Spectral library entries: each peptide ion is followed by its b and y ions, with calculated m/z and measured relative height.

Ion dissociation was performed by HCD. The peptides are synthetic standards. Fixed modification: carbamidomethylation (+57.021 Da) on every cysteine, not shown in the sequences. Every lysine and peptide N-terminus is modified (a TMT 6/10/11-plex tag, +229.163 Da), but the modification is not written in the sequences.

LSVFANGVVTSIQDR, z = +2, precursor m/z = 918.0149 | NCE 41
* m/z 175.12 intensidad 100.00 [y1]
* m/z 290.15 intensidad 8.00 [y2]
* m/z 343.25 intensidad 64.01 [b1]
* m/z 418.20 intensidad 10.00 [y3]
* m/z 430.29 intensidad 93.02 [b2]
* m/z 459.26 intensidad 1.00 [y8++]
* m/z 529.35 intensidad 50.00 [b3]
* m/z 531.29 intensidad 9.00 [y4]
* m/z 618.32 intensidad 12.00 [y5]
* m/z 676.42 intensidad 42.99 [b4]
* m/z 719.37 intensidad 10.00 [y6]
* m/z 747.46 intensidad 25.00 [b5]
* m/z 818.44 intensidad 10.00 [y7]
* m/z 861.50 intensidad 18.01 [b6]
* m/z 917.51 intensidad 5.00 [y8]
* m/z 918.52 intensidad 56.98 [b7]
* m/z 974.53 intensidad 13.00 [y9]
* m/z 1017.59 intensidad 18.99 [b8]
* m/z 1088.57 intensidad 10.00 [y10]
* m/z 1116.66 intensidad 6.00 [b9]
* m/z 1159.61 intensidad 17.00 [y11]
* m/z 1217.71 intensidad 2.00 [b10]
* m/z 1304.74 intensidad 1.00 [b11]
* m/z 1306.68 intensidad 18.99 [y12]
* m/z 1405.74 intensidad 7.00 [y13]
* m/z 1492.78 intensidad 15.00 [y14]

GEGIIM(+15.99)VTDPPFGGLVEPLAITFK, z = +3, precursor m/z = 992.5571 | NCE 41
* m/z 287.19 intensidad 5.00 [b1]
* m/z 376.28 intensidad 77.98 [y1]
* m/z 416.23 intensidad 27.00 [b2]
* m/z 473.26 intensidad 46.00 [b3]
* m/z 523.34 intensidad 56.98 [y2]
* m/z 586.34 intensidad 100.00 [b4]
* m/z 624.39 intensidad 93.99 [y3]
* m/z 699.42 intensidad 99.02 [b5]
* m/z 737.48 intensidad 40.99 [y4]
* m/z 808.51 intensidad 36.01 [y5]
* m/z 846.46 intensidad 50.98 [b6]
* m/z 908.03 intensidad 7.00 [y15++]
* m/z 921.60 intensidad 10.00 [y6]
* m/z 945.53 intensidad 18.01 [b7]
* m/z 1018.65 intensidad 74.02 [y7]
* m/z 1046.58 intensidad 13.00 [b8]
* m/z 1147.69 intensidad 17.00 [y8]
* m/z 1161.60 intensidad 68.99 [b9]
* m/z 1246.76 intensidad 8.00 [y9]
* m/z 1416.87 intensidad 4.00 [y11]

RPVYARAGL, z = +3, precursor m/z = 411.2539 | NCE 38
* m/z 132.10 intensidad 34.08 [y1]
* m/z 189.12 intensidad 23.86 [y2]
* m/z 193.64 intensidad 36.35 [b1++]
* m/z 242.17 intensidad 2.27 [b2++]
* m/z 260.16 intensidad 7.95 [y3]
* m/z 291.70 intensidad 9.09 [b3++]
* m/z 373.23 intensidad 35.23 [b4++]
* m/z 386.27 intensidad 10.23 [b1]
* m/z 408.75 intensidad 25.00 [b5++]
* m/z 416.26 intensidad 11.36 [y4]
* m/z 423.75 intensidad 3.41 [y8++]
* m/z 487.30 intensidad 71.58 [y5]
* m/z 650.36 intensidad 100.00 [y6]
* m/z 745.46 intensidad 3.41 [b4]
* m/z 749.43 intensidad 13.64 [y7]
* m/z 816.49 intensidad 5.68 [b5]
* m/z 846.48 intensidad 40.92 [y8]

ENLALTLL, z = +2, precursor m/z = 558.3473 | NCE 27
* m/z 132.10 intensidad 6.15 [y1]
* m/z 245.19 intensidad 41.53 [y2]
* m/z 346.23 intensidad 4.61 [y3]
* m/z 459.32 intensidad 4.61 [y4]
* m/z 473.26 intensidad 9.23 [b2]
* m/z 586.34 intensidad 26.15 [b3]
* m/z 657.38 intensidad 90.77 [b4]
* m/z 770.46 intensidad 76.90 [b5]
* m/z 871.51 intensidad 100.00 [b6]
* m/z 984.59 intensidad 10.77 [b7]

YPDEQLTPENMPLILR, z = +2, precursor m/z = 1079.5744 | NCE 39
* m/z 175.12 intensidad 29.00 [y1]
* m/z 288.20 intensidad 7.00 [y2]
* m/z 393.23 intensidad 100.00 [b1]
* m/z 401.29 intensidad 4.00 [y3]
* m/z 490.29 intensidad 4.00 [b2]
* m/z 605.31 intensidad 50.00 [b3]
* m/z 611.42 intensidad 21.00 [y5]
* m/z 734.36 intensidad 16.00 [b4]
* m/z 742.46 intensidad 8.00 [y6]
* m/z 856.51 intensidad 21.00 [y7]
* m/z 862.41 intensidad 21.00 [b5]
* m/z 975.50 intensidad 15.00 [b6]
* m/z 985.55 intensidad 2.00 [y8]
* m/z 1076.55 intensidad 18.99 [b7]
* m/z 1082.60 intensidad 42.99 [y9]
* m/z 1183.65 intensidad 14.00 [y10]
* m/z 1296.73 intensidad 9.00 [y11]
* m/z 1416.68 intensidad 5.00 [b10]
* m/z 1424.79 intensidad 7.00 [y12]
* m/z 1547.72 intensidad 4.00 [b11]
* m/z 1553.84 intensidad 14.00 [y13]
* m/z 1765.92 intensidad 12.00 [y15]

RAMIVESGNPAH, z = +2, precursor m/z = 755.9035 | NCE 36
* m/z 156.08 intensidad 100.00 [y1]
* m/z 227.11 intensidad 9.00 [y2]
* m/z 324.17 intensidad 21.00 [y3]
* m/z 386.27 intensidad 5.00 [b1]
* m/z 465.28 intensidad 4.00 [b6++]
* m/z 508.79 intensidad 3.00 [b7++]
* m/z 537.30 intensidad 10.00 [b8++]
* m/z 582.26 intensidad 2.00 [y6]
* m/z 588.35 intensidad 2.00 [b3]
* m/z 594.32 intensidad 47.00 [b9++]
* m/z 642.85 intensidad 9.00 [b10++]
* m/z 678.37 intensidad 7.00 [b11++]
* m/z 701.43 intensidad 2.00 [b4]
* m/z 800.50 intensidad 3.00 [b5]
* m/z 929.54 intensidad 8.00 [b6]
* m/z 1016.58 intensidad 2.00 [b7]
* m/z 1073.60 intensidad 7.00 [b8]
* m/z 1187.64 intensidad 35.01 [b9]
* m/z 1284.69 intensidad 3.00 [b10]
* m/z 1355.73 intensidad 10.00 [b11]

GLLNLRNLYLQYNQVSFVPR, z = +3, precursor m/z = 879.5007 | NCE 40
* m/z 175.12 intensidad 100.00 [y1]
* m/z 272.17 intensidad 70.21 [y2]
* m/z 287.19 intensidad 39.36 [b1]
* m/z 400.28 intensidad 91.50 [b2]
* m/z 513.36 intensidad 89.36 [b3]
* m/z 562.36 intensidad 30.86 [b8++]
* m/z 605.34 intensidad 34.03 [y5]
* m/z 627.40 intensidad 72.36 [b4]
* m/z 643.89 intensidad 59.57 [b9++]
* m/z 700.43 intensidad 46.80 [b10++]
* m/z 704.41 intensidad 40.43 [y6]
* m/z 740.49 intensidad 31.91 [b5]
* m/z 764.46 intensidad 82.96 [b11++]
* m/z 832.47 intensidad 46.80 [y7]
* m/z 846.00 intensidad 23.40 [b12++]
* m/z 903.02 intensidad 47.88 [b13++]
* m/z 946.51 intensidad 29.79 [y8]
* m/z 967.05 intensidad 68.07 [b14++]
* m/z 1109.57 intensidad 37.23 [y9]
* m/z 1231.69 intensidad 26.59 [b19++]

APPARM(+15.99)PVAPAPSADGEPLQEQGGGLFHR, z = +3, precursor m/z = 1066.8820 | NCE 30
* m/z 175.12 intensidad 23.07 [y1]
* m/z 301.21 intensidad 61.52 [b1]
* m/z 568.83 intensidad 7.69 [b9++]
* m/z 652.87 intensidad 15.38 [b11++]
* m/z 669.85 intensidad 46.14 [y12++]
* m/z 743.39 intensidad 15.38 [y7]
* m/z 762.88 intensidad 7.69 [y14++]
* m/z 837.95 intensidad 53.86 [b15++]
* m/z 871.45 intensidad 23.07 [y8]
* m/z 930.98 intensidad 30.76 [b17++]
* m/z 947.96 intensidad 38.45 [y18++]
* m/z 1000.50 intensidad 15.38 [y9]
* m/z 1032.00 intensidad 15.38 [y20++]
* m/z 1036.05 intensidad 7.69 [b19++]
* m/z 1067.52 intensidad 100.00 [y21++]
* m/z 1128.55 intensidad 15.38 [y10]
* m/z 1136.64 intensidad 15.38 [b9]
* m/z 1164.60 intensidad 7.69 [b21++]
* m/z 1304.73 intensidad 15.38 [b11]
* m/z 1338.69 intensidad 53.86 [y12]
* m/z 1449.72 intensidad 30.76 [y28++]
* m/z 1524.76 intensidad 46.14 [y14]